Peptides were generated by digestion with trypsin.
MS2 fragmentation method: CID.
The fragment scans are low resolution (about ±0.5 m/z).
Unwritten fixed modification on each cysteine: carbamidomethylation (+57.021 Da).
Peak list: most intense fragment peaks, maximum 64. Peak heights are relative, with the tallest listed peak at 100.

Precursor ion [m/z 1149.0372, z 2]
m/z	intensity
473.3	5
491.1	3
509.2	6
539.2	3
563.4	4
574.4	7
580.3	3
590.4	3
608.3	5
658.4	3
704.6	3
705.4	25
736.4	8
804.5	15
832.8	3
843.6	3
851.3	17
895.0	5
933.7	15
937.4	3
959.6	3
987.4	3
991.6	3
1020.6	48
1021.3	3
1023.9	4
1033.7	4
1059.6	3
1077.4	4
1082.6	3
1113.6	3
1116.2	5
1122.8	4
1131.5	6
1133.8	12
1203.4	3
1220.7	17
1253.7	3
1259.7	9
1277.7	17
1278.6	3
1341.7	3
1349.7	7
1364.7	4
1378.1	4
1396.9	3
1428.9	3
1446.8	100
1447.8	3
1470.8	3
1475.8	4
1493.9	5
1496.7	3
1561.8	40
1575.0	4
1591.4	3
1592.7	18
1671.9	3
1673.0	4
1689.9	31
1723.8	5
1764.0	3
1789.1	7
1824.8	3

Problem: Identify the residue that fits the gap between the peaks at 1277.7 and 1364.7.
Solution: A residue mass of 87.0, that of serine (S), matches the observed gap of 87.0.

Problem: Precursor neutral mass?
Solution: A neutral mass of 2296.060 Da follows from (m/z − 1.00728) × 2.

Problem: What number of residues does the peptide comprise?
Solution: It has 20 residues.

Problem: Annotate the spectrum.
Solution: 473.3 = y4, 574.4 = y5, 705.4 = y6, 804.5 = y7, 933.7 = y8, 1020.6 = y9, 1133.8 = y10, 1220.7 = y11, 1349.7 = y12, 1446.8 = y13, 1561.8 = y14, 1689.9 = y15, 1789.1 = y16, 895.0 = y16^2, 959.6 = y17^2, 509.2 = b4, 608.3 = b5, 736.4 = b6, 851.3 = b7, 1077.4 = b9, 1277.7 = b11, 1364.7 = b12, 1592.7 = b14, 1723.8 = b15, 1824.8 = b16, 1671.9 = y15-18, 590.4 = b5-18, 1059.6 = b9-18, 1259.7 = b11-18, 1475.8 = b13-18, 580.3 = a5, 1278.6 = b11 13C, 1447.8 = y13 13C

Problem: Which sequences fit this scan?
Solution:
* YSEEVQDPESLSEVMTNAIR: very high, 99%